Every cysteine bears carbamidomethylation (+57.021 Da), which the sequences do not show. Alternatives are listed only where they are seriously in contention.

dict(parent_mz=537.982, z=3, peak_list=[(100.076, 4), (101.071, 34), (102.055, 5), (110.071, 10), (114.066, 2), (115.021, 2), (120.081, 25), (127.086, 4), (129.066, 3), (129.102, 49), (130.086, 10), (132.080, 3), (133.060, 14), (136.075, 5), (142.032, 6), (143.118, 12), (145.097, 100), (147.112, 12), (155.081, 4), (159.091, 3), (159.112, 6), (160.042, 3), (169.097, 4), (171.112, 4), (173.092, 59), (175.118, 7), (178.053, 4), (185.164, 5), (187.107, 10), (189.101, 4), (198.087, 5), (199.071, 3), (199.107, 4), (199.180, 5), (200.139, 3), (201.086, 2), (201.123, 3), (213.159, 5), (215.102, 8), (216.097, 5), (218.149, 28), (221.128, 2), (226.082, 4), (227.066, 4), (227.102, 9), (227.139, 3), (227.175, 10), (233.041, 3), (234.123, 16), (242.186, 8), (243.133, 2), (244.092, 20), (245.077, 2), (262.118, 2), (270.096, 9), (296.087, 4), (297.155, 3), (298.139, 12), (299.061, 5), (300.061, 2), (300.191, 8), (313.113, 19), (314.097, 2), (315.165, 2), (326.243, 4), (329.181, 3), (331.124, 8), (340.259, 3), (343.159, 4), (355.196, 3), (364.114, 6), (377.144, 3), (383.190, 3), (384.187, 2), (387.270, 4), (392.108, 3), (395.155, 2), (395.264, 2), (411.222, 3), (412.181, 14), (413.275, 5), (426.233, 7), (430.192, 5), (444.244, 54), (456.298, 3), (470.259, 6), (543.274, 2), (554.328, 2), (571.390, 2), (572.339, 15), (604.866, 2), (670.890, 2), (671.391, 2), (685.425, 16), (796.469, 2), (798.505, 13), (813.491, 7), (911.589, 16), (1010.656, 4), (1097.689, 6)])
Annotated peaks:
ion	m/z
y1 +K	147.112
y2 +A	218.149
y4 +PE	444.244
y5 +K	572.339
y6 +L	685.425
y7 +L	798.505
y8 +L	911.589
y8++	456.298
y9 +V	1010.656
y10 +S	1097.689
y12++ +DQ	670.890
b2 +TA	173.092
y1-H2O	129.102
y1-NH3	130.086
y2-H2O	200.139
y2-NH3	201.123
y3-H2O	329.181
y4-H2O	426.233
y5-H2O	554.328
y11-NH3++	604.866
b2-H2O	155.081
a2	145.097
AV-CO internal	143.118
SV-CO internal	159.112
SV-H2O internal	169.097
AV internal	171.112
VL-CO internal	185.164
SV internal	187.107
QS-H2O internal	198.087
PE-CO internal	199.107
LL-CO internal	199.180
EA internal	201.086
VL internal	213.159
VD internal	215.102
QS internal	216.097
PE internal	227.102
LL internal	227.175
LK internal	242.186
DQ internal	244.092
QSV-H2O internal	297.155
PEA internal	298.139
SVL internal	300.191
DQS-H2O internal	313.113
QSV internal	315.165
VLL internal	326.243
DQS internal	331.124
LLL internal	340.259
VDQ internal	343.159
KPE internal	355.196
SVLL internal	413.275
VDQS internal	430.192
imm. Q	101.071
imm. E	102.055
y12++ isotope	671.391
Peptide call: TAVDQSVLLLKPEAK (0.99)
PTMs: none | Chemical formula: C72H126N18O23 | Monoisotopic mass: 1610.9243 Da | Bonds covered: 11 of 14 | Termini: one end was not made by the enzyme

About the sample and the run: This sample is of Rattus norvegicus origin. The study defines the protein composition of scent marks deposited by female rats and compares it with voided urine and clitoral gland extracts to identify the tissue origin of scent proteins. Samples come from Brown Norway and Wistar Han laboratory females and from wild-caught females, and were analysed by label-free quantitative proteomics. The sample: method: nanoLC-MS/MS, data-dependent acquisition, label-free. Protease used: trypsin.